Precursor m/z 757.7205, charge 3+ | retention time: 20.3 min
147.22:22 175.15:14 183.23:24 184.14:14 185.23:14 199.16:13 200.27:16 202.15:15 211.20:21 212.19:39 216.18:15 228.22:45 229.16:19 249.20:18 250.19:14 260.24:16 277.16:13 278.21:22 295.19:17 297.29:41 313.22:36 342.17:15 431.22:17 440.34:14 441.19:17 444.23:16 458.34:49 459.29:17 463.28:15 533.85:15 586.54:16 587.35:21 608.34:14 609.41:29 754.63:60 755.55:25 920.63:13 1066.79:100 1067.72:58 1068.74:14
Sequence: LNNSTTSSDDGIPNTPAKPTLK 90%
Chemical formula: C95H159N27O37
Calculated mass: 2270.1390 Da
Precursor mass error: +0.3 ppm
Matched intensity: 52%
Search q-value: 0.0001
From protein: Uncharacterized abhydrolase domain-containing protein DDB_G0269086 (725761, A0A7M7ILY7)
Position in protein: 399-420
Residues whose order the peaks leave open: L1-N2, S4-D9, D10-I12, P13-T15, P16-A17, P19-T20
Fragment assignments: y1+ = 147.22, y2+ = 260.24, y4+ = 458.34, y5+ = 586.54, y7+ = 754.63, y10+ = 1066.79, y10++ = 533.85, b2+ = 228.22, b3+ = 342.17, b9+ = 920.63, y4-H2O+ = 440.34, b2-NH3+ = 211.20, a2+ = 200.27, y4+ 13C = 459.29, y7+ 13C = 755.55, y10+ 13C = 1067.72

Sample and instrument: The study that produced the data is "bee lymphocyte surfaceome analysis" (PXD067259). Organism(s): Apis mellifera. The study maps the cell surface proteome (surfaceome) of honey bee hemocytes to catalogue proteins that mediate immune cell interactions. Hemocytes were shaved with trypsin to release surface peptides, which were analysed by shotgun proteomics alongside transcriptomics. Recorded for this sample: material: hemocytes; extract: cell-surface tryptic shaving peptides. Digestion was done with trypsin. Instrument and fragmentation method: Orbitrap Exploris 240, HCD. Fragment m/z values are accurate only to about 0.5.